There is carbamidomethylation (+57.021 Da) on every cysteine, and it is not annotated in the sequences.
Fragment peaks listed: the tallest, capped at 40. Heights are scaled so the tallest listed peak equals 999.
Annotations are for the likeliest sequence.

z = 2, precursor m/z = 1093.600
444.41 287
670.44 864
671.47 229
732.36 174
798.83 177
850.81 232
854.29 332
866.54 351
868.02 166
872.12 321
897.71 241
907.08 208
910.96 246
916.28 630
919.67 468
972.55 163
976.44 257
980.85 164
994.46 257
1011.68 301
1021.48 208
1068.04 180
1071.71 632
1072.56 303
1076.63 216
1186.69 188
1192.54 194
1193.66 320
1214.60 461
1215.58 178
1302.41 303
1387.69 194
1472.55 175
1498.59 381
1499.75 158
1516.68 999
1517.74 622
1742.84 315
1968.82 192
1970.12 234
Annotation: y_14+ (1516.68), y_6+ or b_6+ (670.44), y_17++ (916.28), y_14+ isotope (1517.74), b_11+ (1214.60), b_8+ (866.54), b_16++ (872.12), b_16+ (1742.84), y_4+ (444.41), b_9-H2O+ (976.44), b_9+ (994.46), y_17-H2O++ (907.08), a_13+ (1387.69), y_11+ (1192.54), b_18+ (1968.82), a_11+ (1186.69), b_11+ isotope (1215.58), y_18++ (980.85), y_9+ (972.55)
Ranked matches: {"LLETGRPVQGYSNTPELLAK": "highly likely"}
PTMs: none; Calculated mass: 2185.1743 Da; Matched intensity: 55%; Species: Trypanosoma brucei; Neutral mass: 2185.185 Da; Order not shown by the fragments: T4-R6, P7-V8, G10-Y11, S12-E16, A19-K20

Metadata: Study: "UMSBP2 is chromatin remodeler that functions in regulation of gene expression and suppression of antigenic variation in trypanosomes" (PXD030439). Source organism: Trypanosoma brucei. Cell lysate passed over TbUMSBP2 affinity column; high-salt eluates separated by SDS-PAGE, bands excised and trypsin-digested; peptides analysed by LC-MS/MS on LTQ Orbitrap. Conditions of this sample: material: cell lysate; treatment: affinity pull-down with TbUMSBP2 bait; extract: high-salt eluate, SDS-PAGE gel band, tryptic digest. Enzyme used for proteolysis: trypsin. The peptide ions were fragmented by CID; the mass spectrometer was LTQ Orbitrap. Fragment masses are of low resolution, good to about 0.5 m/z.